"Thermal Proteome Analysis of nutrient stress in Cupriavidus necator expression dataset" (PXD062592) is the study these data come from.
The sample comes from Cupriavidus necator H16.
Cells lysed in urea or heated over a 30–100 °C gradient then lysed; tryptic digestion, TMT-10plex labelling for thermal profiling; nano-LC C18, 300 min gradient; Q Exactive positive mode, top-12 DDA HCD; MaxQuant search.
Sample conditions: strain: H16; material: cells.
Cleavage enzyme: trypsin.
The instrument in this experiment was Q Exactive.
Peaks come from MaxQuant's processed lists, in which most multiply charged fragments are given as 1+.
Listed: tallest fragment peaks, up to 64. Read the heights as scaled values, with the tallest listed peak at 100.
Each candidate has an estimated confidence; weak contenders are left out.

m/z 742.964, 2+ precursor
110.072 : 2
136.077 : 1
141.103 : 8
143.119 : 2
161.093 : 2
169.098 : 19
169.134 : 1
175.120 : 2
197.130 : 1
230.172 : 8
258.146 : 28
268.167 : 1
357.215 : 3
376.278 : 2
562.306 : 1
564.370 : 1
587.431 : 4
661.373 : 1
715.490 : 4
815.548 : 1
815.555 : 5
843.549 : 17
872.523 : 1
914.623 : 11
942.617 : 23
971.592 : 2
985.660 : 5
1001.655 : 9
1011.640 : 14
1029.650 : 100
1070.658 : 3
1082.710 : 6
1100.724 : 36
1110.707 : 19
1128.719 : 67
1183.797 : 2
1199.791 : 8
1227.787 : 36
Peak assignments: b5 (1029.650), b6 (1128.719), b7 (1227.787), a6 (1100.724), y3 (258.146), b4 (942.617), internal PA (169.098), b6-H2O (1110.707), b3 (843.549), b5-H2O (1011.640), a4 (914.623), a5 (1001.655), internal PA-CO (141.103), a7 (1199.791), cleaved tag (230.172), b2 (715.490), b1 (587.431), y4 (357.215), y2 (161.093), a3 (815.548), internal VP (197.130), internal VP-CO (169.134), internal VPA (268.167)
What it could be:
- [+229.1629]-K[+229.1629]QQVSVVPAA (99%)
Modified residues: a TMT 6/10/11-plex tag on the N-terminus and a TMT 6/10/11-plex tag on K1 | Matched intensity: 92% | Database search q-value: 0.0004 | From protein: Large ribosomal subunit protein bL27 (rpmA, Q0K6P5) | Residues: 77-86 | Precursor neutral mass: 1483.913 Da